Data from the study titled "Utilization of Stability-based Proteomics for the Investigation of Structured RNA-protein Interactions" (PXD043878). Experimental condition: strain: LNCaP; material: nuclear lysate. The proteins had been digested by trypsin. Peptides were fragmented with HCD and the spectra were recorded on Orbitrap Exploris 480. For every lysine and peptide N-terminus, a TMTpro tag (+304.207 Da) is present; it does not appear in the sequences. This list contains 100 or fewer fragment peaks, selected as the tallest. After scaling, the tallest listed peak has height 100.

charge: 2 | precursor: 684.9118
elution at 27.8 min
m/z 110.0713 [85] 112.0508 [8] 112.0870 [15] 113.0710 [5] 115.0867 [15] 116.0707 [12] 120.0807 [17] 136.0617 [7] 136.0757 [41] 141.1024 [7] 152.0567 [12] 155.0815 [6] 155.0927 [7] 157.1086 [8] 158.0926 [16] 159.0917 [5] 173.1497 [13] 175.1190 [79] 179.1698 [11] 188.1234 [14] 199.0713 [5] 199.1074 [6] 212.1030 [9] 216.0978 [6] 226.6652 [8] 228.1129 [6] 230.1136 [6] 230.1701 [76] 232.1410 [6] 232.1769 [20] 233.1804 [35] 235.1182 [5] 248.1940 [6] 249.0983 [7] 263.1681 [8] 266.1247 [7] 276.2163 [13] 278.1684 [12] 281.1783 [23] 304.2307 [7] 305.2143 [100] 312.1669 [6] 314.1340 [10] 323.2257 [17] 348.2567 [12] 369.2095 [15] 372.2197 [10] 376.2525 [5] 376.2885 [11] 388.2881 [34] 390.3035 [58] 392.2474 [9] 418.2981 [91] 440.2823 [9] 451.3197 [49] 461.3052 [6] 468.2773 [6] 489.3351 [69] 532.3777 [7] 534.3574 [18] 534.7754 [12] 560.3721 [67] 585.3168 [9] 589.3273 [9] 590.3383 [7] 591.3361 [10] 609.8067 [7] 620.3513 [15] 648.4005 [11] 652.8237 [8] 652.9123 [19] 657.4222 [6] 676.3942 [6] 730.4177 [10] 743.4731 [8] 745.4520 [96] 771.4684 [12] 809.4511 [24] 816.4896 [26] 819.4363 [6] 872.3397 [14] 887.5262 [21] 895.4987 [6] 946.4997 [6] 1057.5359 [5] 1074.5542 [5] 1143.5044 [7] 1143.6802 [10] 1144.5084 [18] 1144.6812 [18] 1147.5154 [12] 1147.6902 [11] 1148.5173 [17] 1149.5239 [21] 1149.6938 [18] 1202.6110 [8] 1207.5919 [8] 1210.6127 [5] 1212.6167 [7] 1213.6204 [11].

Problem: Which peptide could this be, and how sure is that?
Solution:
- IAAPNM[Oxidation]K (prob. 99%)

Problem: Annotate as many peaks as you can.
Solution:
| m/z | ion |
|---|---|
| 305.2143 | tag ion |
| 745.4520 | y4-CH4SO |
| 418.2981 | b1 |
| 489.3351 | b2 |
| 560.3721 | b3 |
| 390.3035 | a1 |
| 451.3197 | y1 |
| 816.4896 | y5-CH4SO |
| 809.4511 | y4 |
| 887.5262 | y6-CH4SO |
| 652.9123 | precursor-CH4SO^2 |
| 534.3574 | y2-CH4SO |
| 771.4684 | b5 |
| 648.4005 | y3-CH4SO |
| 743.4731 | a5 |
| 532.3777 | a3 |
| 676.3942 | precursor-NH3^2 |
| 657.4222 | b4 |

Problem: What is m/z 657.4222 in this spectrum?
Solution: The ion at m/z 657.4222 is b4, corresponding to the first 4 residues (IAAP), charge 1+.

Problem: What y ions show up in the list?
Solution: y1 and y4.

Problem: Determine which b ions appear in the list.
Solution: b1, b2, b3, b4 and b5.

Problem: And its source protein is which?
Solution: Structural maintenance of chromosomes protein 1A (SMC1A, Q14683), residues 1020 to 1026.